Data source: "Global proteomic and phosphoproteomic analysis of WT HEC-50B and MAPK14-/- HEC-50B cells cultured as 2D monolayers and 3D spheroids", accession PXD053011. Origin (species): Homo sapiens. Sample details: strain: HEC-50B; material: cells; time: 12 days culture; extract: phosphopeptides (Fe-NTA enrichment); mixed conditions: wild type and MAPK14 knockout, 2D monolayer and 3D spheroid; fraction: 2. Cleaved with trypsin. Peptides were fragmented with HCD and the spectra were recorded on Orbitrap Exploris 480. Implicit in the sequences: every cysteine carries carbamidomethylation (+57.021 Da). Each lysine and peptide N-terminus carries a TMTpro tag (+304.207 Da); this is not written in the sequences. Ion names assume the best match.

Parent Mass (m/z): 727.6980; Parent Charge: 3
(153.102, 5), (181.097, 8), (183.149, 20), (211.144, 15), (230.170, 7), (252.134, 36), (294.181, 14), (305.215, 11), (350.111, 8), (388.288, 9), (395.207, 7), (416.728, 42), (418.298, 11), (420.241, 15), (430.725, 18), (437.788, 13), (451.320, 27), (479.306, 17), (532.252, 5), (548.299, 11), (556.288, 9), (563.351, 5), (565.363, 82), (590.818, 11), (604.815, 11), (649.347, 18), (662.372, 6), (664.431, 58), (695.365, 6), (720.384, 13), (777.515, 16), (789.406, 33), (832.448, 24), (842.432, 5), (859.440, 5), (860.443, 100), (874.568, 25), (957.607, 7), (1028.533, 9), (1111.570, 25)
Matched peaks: y1 +K (451.320) | y2 +N (565.363) | y3 +V (664.431) | y4 +L (777.515) | y5 +P (874.568) | y5^2 (437.788) | b1 +D (420.241) | b2 +Q (548.299) | b3 +T (649.347) | b4 +A (720.384) | y6-98 (957.607) | y6-98^2 (479.306) | y8-98^2 (563.351) | y13-98^2 (832.448) | b5-98 (789.406) | b6-98 (860.443) | b8-98 (1028.533) | PL-28 internal (183.149) | PL internal (211.144) | PAT(ph) internal (350.111) | cleaved tag (305.215)
Candidate: DQTAS(ph)APAT(ph)PLVNK [near certain, 99%]
Mods: phosphorylation on S5 and phosphorylation on T9 | Chemical formula: C76[13C]14H153N19[15N]4O34P2 | Mass error: -2.5 ppm | Backbone bonds with an ion: 9 of 13 | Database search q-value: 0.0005 | Protein: Cordon-bleu protein-like 1 (COBLL1, Q53SF7) | Residues: 252-265 | Stretches of unproven order: S5-T9